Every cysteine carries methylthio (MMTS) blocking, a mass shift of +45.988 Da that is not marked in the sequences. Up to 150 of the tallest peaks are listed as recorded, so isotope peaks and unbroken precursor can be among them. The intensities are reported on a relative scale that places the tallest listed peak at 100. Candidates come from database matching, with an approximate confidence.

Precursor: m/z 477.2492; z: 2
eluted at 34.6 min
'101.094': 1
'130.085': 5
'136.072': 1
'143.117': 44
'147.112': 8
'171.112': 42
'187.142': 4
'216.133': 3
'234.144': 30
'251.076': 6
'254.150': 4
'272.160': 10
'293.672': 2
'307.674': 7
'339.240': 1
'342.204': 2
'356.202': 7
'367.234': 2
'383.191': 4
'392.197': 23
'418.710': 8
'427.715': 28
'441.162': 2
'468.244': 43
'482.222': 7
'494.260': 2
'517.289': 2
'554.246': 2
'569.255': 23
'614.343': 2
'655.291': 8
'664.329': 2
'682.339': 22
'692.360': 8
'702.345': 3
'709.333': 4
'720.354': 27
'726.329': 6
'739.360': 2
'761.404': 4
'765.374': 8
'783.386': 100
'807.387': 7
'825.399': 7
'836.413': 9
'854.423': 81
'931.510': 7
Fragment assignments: [(147.112, "y1 +K"), (234.144, "y2 +S"), (482.222, "y4 +PE(+21.98)"), (569.255, "y5 +S"), (682.339, "y6 +L"), (783.386, "y7 +T"), (392.197, "y7++"), (854.423, "y8 +A"), (427.715, "y8++"), (171.112, "b2 +VA"), (272.160, "b3 +T"), (720.354, "b7"), (807.387, "b8 +S"), (130.085, "y1-NH3"), (216.133, "y2-H2O"), (664.329, "y6-H2O"), (765.374, "y7-H2O"), (383.191, "y7-H2O++"), (836.413, "y8-H2O"), (418.710, "y8-H2O++"), (254.150, "b3-H2O"), (367.234, "b4-H2O"), (702.345, "b7-H2O"), (143.117, "a2"), (692.360, "a7"), (468.244, "precursor-H2O++")]
Hits:
#1 VATLSPESK, carrying a sodium ion in place of a proton (+21.982 Da) at an undetermined site | 90%
Source protein: Fatty-acid and retinol-binding protein 1 (Q962H2)
Neutral mass: 952.484 Da

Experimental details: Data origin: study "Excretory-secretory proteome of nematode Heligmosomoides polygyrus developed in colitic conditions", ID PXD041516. Sample from Heligmosomoides polygyrus bakeri. The sample: material: excretory-secretory products; time: L4 stage (6 days post infection). Protein cleavage by trypsin. Spectra from LTQ Orbitrap Elite.